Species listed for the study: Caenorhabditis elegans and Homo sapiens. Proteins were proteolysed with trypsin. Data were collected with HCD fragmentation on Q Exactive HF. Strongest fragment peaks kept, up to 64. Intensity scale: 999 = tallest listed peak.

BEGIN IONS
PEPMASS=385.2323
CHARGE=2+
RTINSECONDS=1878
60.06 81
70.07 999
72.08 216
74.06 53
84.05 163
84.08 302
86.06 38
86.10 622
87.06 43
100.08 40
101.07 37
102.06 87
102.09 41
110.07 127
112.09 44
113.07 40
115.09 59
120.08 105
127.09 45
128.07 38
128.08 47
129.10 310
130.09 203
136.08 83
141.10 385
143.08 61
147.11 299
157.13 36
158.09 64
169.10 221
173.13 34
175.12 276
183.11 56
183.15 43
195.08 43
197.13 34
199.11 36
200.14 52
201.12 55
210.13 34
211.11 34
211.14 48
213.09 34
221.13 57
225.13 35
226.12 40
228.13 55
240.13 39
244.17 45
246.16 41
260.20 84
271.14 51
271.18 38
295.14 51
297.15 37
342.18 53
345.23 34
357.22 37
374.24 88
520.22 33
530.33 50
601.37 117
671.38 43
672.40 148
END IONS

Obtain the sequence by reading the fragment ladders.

The precursor at m/z 385.2323, charge 2+, has a neutral mass of 768.450 Da.

Beginning at water plus a proton (19.018), read the y ions from the C-terminus:
y1 147.11: +128.09 = K
y2 260.20: +113.09 = L/I
y3 374.24: +114.04 = N
y ion 530.33: +156.09 = a gap that may be R, or G + V (this step gives no order)
y ion 601.37: +71.04 = A
y ion 672.40: +71.03 = A
Whole peptide (MH+) minus the last y ion: 97.06 = P

Here is the b series, read from the N-terminus and starting from a proton (1.007):
b2 169.10: +168.09 = a gap that may be A + P (this step gives no order)
b3 240.13: +71.03 = A
b4 297.15: +57.02 = G

The complement of y 374.24 lies 99.07 from b 297.15: V

PAAGVNLK matches; calculated mass 768.449 Da. These steps cannot tell L from I.

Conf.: confident, 99%
What each peak is: Imm-P (70.07) | Imm-V (72.08) | Imm-K-17 (84.08) | Imm-L/I (86.10) | Imm-N (87.06) | internal-AA-28 (115.09) | y1-18 (129.10) | y1-17 (130.09) | a2 (141.10) | internal-AA (143.08) | y1 (147.11) | b2 (169.10) | internal-NL-28 (200.14) | internal-NL (228.13) | b3 (240.13) | y2 (260.20) | internal-GVN (271.14) | b4 (297.15) | internal-AGVN (342.18) | y3-17 (357.22) | y3 (374.24) | y5 (530.33) | y6 (601.37) | y7 (672.40)